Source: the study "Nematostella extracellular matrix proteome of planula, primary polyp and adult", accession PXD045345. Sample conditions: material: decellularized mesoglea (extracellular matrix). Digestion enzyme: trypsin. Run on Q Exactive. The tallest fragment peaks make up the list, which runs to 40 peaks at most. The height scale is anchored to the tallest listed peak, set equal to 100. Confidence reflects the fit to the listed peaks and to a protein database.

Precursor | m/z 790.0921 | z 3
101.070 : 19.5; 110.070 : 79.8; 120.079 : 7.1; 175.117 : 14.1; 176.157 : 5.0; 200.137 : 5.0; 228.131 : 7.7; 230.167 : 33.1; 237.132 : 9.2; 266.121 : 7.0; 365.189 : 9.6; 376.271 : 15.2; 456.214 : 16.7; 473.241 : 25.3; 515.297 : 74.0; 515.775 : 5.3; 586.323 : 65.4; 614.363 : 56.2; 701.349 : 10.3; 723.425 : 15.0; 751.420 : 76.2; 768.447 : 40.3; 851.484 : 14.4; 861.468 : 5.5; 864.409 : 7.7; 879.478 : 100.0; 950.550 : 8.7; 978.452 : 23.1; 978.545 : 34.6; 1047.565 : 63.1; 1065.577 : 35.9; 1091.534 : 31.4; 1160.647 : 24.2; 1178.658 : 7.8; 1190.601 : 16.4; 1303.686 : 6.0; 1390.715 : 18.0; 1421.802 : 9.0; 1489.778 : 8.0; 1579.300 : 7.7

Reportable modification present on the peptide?
Yes, it is modified: a TMT 6/10/11-plex tag on the N-terminus.

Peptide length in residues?
Peptide length = 19 residues.

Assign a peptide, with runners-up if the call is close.
(tmt)-GIDVHQVSLVINYDLPSNR 0.99

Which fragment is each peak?
imm. Q at 101.070, imm. H at 110.070, y1 at 175.117, internal QV-CO at 200.137, internal QV at 228.131, intact tag at 230.167, internal VH at 237.132, internal HQ at 266.121, internal VHQ at 365.189, y4-NH3 at 456.214, y4 at 473.241, b3 at 515.297, y5 at 586.323, b4 at 614.363, y6 at 701.349, a5 at 723.425, b5 at 751.420, a6 at 851.484, b6-H2O at 861.468, y7 at 864.409, b6 at 879.478, a7 at 950.550, y8 at 978.452, b7 at 978.545, b8-H2O at 1047.565, b8 at 1065.577, y9 at 1091.534, b9-H2O at 1160.647, b9 at 1178.658, y10 at 1190.601, y11 at 1303.686, y12 at 1390.715, y13 at 1489.778

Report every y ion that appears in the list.
y1, y4, y5, y6, y7, y8, y9, y10, y11, y12 and y13.